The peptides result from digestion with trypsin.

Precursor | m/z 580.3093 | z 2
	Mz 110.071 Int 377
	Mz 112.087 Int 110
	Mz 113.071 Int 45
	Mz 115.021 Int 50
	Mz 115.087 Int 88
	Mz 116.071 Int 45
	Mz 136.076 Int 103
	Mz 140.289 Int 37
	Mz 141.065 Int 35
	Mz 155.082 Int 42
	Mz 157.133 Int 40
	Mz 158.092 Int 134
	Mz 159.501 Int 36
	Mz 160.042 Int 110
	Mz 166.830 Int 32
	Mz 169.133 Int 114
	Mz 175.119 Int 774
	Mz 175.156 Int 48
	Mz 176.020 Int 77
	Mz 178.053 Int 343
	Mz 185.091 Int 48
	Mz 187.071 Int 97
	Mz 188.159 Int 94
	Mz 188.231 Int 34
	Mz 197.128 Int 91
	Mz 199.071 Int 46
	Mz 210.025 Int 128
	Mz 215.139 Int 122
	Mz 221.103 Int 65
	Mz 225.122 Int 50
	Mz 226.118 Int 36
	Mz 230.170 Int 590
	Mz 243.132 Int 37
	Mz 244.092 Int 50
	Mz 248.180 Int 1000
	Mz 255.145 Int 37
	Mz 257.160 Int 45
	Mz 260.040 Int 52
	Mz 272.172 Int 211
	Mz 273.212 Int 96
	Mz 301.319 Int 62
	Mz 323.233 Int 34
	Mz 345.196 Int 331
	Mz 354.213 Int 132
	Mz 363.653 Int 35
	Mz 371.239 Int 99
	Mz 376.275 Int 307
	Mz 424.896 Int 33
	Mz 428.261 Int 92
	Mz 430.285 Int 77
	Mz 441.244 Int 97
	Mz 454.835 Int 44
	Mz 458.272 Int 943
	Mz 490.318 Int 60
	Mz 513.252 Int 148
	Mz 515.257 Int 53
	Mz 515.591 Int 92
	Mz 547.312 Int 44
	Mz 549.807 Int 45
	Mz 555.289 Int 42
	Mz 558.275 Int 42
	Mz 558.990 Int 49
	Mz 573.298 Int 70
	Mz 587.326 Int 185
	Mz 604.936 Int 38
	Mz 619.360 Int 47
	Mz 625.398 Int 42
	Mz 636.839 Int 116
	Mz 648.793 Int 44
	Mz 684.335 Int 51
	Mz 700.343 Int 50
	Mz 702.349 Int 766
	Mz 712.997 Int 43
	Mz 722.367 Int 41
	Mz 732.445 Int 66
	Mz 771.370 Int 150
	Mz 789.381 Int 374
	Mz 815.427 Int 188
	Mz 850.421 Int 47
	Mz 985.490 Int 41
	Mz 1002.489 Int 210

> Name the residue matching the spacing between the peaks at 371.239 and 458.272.
The two peaks differ by 87.033; this matches serine (S), residue mass 87.032.

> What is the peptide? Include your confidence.
(tmt)-DLEDSPVR, probability 0.98

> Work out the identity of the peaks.
112.087 [immonium R-NH3] | 158.092 [y1-NH3] | 169.133 [PV-CO internal] | 175.119 [y1] | 185.091 [SP internal] | 197.128 [PV internal] | 215.139 [LE-CO internal] | 225.122 [LE-H2O internal] | 230.170 [intact tag] | 243.132 [LE internal] | 257.160 [y2-NH3] | 345.196 [b1] | 354.213 [y3-NH3] | 371.239 [y3] | 430.285 [a2] | 441.244 [y4-NH3] | 458.272 [y4] | 555.289 [y5-H2O] | 573.298 [y5] | 587.326 [b3] | 684.335 [b4-H2O] | 702.349 [b4] | 771.370 [b5-H2O] | 789.381 [b5] | 815.427 [y7]

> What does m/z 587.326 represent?
That peak, m/z 587.326, is b3: the first 3 residues (DLE), charge 1+.

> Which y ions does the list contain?
y1, y3, y4, y5 and y7.

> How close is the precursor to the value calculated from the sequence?
Expected m/z 580.3115; deviation -3.7 ppm.